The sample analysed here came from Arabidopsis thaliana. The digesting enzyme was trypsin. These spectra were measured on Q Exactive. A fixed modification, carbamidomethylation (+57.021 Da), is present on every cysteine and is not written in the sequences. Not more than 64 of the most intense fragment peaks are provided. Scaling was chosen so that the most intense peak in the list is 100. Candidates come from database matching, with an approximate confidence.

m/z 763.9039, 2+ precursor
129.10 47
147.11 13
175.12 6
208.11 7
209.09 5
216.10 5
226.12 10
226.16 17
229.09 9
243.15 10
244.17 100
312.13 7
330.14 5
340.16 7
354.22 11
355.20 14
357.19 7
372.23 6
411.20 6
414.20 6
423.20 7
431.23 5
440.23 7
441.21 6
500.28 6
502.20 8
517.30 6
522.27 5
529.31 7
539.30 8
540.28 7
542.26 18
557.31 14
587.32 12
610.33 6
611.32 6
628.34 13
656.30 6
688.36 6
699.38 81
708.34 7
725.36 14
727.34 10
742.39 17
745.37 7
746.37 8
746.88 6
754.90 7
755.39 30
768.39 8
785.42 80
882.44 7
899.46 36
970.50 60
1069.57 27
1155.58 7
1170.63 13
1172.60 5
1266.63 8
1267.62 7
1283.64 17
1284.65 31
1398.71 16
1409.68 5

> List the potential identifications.
KNNTVANPTSQQPK, probability 99%

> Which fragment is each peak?
147.11: y1
244.17: y2
372.23: y3
587.32: y5
688.36: y6
785.42: y7
899.46: y8
970.50: y9
1069.57: y10
1170.63: y11
1284.65: y12
1398.71: y13
243.15: b2
357.19: b3
557.31: b5
628.34: b6
742.39: b7
1155.58: b11
1283.64: b12
129.10: y1-H2O
226.16: y2-H2O
354.22: y3-H2O
355.20: y3-NH3
768.39: y7-NH3
882.44: y8-NH3
1266.63: y12-H2O
1267.62: y12-NH3
226.12: b2-NH3
340.16: b3-NH3
440.23: b4-H2O
441.21: b4-NH3
539.30: b5-H2O
540.28: b5-NH3
610.33: b6-H2O
611.32: b6-NH3
725.36: b7-NH3
529.31: a5
754.90: prec-H2O++
755.39: prec-NH3++
216.10: internal-NT
229.09: internal-NN
312.13: internal-NNT-H2O
330.14: internal-NNT
414.20: internal-PTSQ
542.26: internal-PTSQQ

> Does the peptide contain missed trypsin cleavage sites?
1 missed: after K1.

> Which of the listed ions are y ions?
y1, y2, y3, y5, y6, y7, y8, y9, y10, y11, y12 and y13.

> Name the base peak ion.
The annotation at m/z 244.17 is y2, which stands for the last 2 residues (PK), charge 1+.

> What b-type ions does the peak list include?
b2, b3, b5, b6, b7, b11 and b12.